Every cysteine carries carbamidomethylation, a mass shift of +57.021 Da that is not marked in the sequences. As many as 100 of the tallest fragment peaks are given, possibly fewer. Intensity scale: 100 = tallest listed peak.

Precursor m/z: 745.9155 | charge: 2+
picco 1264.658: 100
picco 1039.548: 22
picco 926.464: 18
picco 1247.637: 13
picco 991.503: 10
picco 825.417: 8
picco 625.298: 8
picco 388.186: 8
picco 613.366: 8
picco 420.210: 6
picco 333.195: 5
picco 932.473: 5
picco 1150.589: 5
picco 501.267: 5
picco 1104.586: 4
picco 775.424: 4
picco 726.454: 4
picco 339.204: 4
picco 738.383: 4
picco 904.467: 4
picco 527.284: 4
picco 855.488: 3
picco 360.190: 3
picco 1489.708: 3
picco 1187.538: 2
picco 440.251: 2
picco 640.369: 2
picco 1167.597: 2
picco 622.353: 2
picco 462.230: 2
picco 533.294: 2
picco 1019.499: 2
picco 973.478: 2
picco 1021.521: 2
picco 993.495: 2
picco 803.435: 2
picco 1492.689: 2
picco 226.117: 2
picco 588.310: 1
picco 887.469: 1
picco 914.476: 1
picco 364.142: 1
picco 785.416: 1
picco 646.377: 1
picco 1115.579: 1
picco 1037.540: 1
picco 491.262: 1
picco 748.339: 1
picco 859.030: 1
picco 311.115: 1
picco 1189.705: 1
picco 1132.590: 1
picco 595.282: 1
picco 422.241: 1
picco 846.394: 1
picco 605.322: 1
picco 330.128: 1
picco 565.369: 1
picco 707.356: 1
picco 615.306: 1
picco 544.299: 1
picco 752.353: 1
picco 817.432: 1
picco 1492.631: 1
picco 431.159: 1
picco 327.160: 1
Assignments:
mz,ion
333.195,y2
462.230,y3
625.298,y4
738.383,y5
825.417,y6
926.464,y7
1039.548,y8
1167.597,y9
1264.658,y10
565.369,b5
1150.589,y9-17
1247.637,y10-17
226.117,int(PQ)
339.204,int(IPQ)
440.251,int(PQIT)
527.284,int(PQITS)
640.369,int(PQITSI)
Top hit: LIPQITSIYEWK
ID confidence: 99%
Mods: none
Elemental formula: C72H111N15O19
Matched intensity: 63%
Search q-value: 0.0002
Source protein: Protein CutA (CUTA, O60888)
Species: Homo sapiens
Measured neutral mass: 1489.816 Da
Cleavage: one end was not made by the enzyme
Order not shown by the fragments: W11-K12

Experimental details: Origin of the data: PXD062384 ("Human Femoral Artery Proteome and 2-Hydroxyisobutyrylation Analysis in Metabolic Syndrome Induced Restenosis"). Sampled organism(s): Homo sapiens. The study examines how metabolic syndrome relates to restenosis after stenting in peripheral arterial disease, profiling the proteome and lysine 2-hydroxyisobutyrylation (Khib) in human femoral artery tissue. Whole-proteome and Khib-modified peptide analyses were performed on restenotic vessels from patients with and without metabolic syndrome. The peptides come from proteins digested with trypsin. What were the spectra measured on? timsTOF Pro. The software merged each recognised isotope cluster into one peak at charge 1.